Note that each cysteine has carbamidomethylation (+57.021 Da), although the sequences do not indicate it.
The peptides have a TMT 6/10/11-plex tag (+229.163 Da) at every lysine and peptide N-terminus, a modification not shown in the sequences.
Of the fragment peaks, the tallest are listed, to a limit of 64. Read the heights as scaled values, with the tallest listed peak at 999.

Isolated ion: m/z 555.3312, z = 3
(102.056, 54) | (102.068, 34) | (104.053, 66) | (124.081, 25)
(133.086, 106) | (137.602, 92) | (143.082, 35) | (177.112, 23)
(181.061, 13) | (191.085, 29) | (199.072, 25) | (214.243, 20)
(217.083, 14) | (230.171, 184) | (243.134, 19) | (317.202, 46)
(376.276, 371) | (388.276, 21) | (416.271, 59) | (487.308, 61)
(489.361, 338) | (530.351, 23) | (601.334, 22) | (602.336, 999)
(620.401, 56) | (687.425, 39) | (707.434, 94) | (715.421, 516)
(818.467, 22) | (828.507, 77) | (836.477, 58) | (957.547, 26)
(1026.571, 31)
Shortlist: {"SVADLIESMLK": "very strong, 99%"}
Molecular formula: C68[13C]8H132N14[15N]2O22S; Calculated monoisotopic mass: 1662.9632 Da; Precursor error: +5.2 ppm; Matched intensity: 88%; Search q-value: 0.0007; Order not fixed by the main ion series: none
Ion assignments: b4+ = 602.34; b5+ = 715.42; y1+ = 376.28; y2+ = 489.36; tag ion = 230.17; y4+ = 707.43; b6+ = 828.51; imm M = 104.05; b3+ = 487.31; b2+ = 416.27; y5+ = 836.48; y3+ = 620.40; imm E = 102.06; b1+ = 317.20; a5+ = 687.43; b8-H2O+ = 1026.57; b7+ = 957.55; int ES-H2O = 199.07; y5-H2O+ = 818.47; a2+ = 388.28; int IE = 243.13; int ES = 217.08

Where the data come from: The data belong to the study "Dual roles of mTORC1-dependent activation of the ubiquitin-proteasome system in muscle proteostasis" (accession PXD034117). Species sampled: Mus musculus. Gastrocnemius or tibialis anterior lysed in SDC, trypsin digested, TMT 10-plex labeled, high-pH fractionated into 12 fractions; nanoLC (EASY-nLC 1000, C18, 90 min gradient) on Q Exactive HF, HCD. Experimental condition: material: skeletal muscle. Protein digestion was performed with trypsin. Note that the instrument was Q Exactive HF.